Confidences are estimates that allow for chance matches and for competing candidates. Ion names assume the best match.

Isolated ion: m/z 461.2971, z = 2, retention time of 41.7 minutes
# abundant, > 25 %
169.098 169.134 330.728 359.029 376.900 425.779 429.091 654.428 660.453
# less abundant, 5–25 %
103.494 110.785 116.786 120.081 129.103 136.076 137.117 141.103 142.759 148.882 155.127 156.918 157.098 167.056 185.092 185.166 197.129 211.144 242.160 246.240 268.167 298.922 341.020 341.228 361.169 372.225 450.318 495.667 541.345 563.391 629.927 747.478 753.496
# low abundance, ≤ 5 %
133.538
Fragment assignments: 155.127 [y1 +K[Label:13C(6)15N(2)]], 242.160 [y2 +S], 341.228 [y3 +V], 541.345 [y5 +TV], 654.428 [y6 +L], 753.496 [y7 +V], 425.779 [y8^2+ +P], 169.098 [b2 +AP], 268.167 [b3 +V], 137.117 [y1-18], 141.103 [a2]
Match: APVLTVVSK[Label:13C(6)15N(2)], probability 0.99
Elemental formula: C36[13C]6H76N8[15N]2O12
Calculated mass: 920.5786 Da
Mass error: +1.1 ppm
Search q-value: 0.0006
Protein: Unconventional myosin-XIX (MYO19, Q96H55)
Residues: 589-597
Organism: Homo sapiens

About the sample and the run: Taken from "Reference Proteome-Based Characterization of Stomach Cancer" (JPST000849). The sample originates from Homo sapiens. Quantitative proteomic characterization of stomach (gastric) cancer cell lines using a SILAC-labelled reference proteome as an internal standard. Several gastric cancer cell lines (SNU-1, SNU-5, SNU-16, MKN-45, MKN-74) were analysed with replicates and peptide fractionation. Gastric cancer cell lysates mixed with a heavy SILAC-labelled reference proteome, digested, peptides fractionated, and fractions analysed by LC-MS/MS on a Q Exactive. The sample: strain: MKN-45; material: cells; health: stomach cancer; fraction: fraction 7. Peptides were produced with trypsin as the protease. Setup: Q Exactive, HCD.